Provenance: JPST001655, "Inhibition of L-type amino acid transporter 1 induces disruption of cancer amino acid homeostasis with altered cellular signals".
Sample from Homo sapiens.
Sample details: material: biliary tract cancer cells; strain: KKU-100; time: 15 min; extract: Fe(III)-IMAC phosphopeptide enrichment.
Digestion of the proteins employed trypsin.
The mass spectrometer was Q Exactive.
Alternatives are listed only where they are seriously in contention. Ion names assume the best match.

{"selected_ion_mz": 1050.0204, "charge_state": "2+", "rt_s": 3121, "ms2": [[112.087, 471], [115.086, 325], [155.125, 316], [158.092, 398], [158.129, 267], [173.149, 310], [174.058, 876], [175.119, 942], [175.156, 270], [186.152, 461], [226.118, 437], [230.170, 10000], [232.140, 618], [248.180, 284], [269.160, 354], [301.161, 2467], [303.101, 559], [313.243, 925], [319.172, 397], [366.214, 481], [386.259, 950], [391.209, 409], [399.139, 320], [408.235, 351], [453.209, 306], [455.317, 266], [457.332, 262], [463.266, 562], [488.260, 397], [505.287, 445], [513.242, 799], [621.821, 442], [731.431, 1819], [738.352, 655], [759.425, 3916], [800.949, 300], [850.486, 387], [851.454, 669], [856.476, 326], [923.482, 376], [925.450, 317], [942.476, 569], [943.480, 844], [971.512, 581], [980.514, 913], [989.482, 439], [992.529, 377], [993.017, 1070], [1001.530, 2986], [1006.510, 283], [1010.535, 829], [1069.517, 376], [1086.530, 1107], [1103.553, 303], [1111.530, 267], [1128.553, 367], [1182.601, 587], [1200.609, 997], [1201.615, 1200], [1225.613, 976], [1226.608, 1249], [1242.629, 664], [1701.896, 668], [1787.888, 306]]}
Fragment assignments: {"y_1": 175.119, "y_2": 232.140, "y_3": 399.139, "b_1": 174.058, "b_2": 303.101, "b_4": 759.425, "b_5": 856.476, "y_1-NH3": 158.092, "y_3-H3PO4": 301.161, "y_5-H3PO4": 513.242, "y_7-H3PO4": 738.352, "y_12-H3PO4": 1242.629, "y_12-H3PO4²⁺": 621.821, "b_14-H2O²⁺": 925.450, "a_4": 731.431, "internal PPGR": 408.235, "internal PPPGR": 505.287, "Imm-R-NH3": 112.087, "intact tag": 230.170}
Likeliest peptide: (ac)-MEVK(tmt)PPPGRPQPDS(ph)GR (0.99)
Mass error: +1.4 ppm
Matched intensity: 49%
Backbone bonds with an ion: 7 of 15
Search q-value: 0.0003
Measured neutral mass: 2098.026 Da